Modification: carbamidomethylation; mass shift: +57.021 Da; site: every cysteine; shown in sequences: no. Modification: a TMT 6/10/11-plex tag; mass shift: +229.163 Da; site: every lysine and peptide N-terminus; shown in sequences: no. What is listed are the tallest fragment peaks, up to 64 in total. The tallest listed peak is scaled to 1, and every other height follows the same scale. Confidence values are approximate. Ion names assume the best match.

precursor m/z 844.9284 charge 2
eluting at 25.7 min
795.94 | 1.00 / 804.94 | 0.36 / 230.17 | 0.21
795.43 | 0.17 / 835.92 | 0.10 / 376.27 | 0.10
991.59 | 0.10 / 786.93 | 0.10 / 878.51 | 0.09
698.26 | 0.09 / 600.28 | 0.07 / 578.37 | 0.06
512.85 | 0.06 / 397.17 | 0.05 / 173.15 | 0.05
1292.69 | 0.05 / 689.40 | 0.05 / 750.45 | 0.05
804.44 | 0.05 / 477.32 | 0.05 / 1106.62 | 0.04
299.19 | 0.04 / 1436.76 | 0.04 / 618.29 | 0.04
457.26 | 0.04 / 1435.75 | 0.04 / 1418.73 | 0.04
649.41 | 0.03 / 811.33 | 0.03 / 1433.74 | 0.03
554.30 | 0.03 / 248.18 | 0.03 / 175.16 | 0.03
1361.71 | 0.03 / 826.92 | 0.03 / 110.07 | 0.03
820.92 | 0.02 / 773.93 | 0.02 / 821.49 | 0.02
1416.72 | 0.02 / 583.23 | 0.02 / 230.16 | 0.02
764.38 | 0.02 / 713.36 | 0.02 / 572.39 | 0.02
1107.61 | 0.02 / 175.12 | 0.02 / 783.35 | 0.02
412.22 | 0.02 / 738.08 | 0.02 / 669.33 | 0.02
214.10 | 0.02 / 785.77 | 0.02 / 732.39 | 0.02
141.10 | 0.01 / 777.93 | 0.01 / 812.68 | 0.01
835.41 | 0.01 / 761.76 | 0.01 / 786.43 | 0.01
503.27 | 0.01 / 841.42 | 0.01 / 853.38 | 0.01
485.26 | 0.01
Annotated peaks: {"y1": 376.27, "y2": 477.32, "y3": 578.37, "y4": 649.41, "y5": 750.45, "y6": 821.49, "y7": 878.51, "y8": 991.59, "y9": 1106.62, "y11": 1292.69, "b1": 397.17, "b3": 583.23, "b4": 698.26, "b5": 811.33, "b3-H3PO4": 485.26, "b4-H3PO4": 600.28, "b5-H3PO4": 713.36, "b7-H3PO4": 841.42, "a5": 783.35, "prec-H3PO4^2+": 795.94, "prec-H2O^2+": 835.92}
Candidate peptides:
1) S[Phospho]GEDIGATATTK (prob. 0.99)
Calculated monoisotopic mass: 1687.8435 Da
Precursor mass error: -0.8 ppm
Explained intensity: 52%
Bond coverage: 10 of 11
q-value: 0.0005
Source protein: Apoptosis inhibitor 5 (api5, R4GDP5)
Neutral mass: 1687.842 Da
Residues whose order the peaks leave open: G2-E3

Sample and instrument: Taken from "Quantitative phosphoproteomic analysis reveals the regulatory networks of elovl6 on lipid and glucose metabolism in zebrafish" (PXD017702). Origin (species): Danio rerio. Conditions of this sample: material: liver; extract: IMAC phosphopeptide enrichment; tmt mix: wild type and elovl6 knockout livers. Proteolysis was carried out with trypsin. Recorded with HCD fragmentation (instrument: Q Exactive Plus).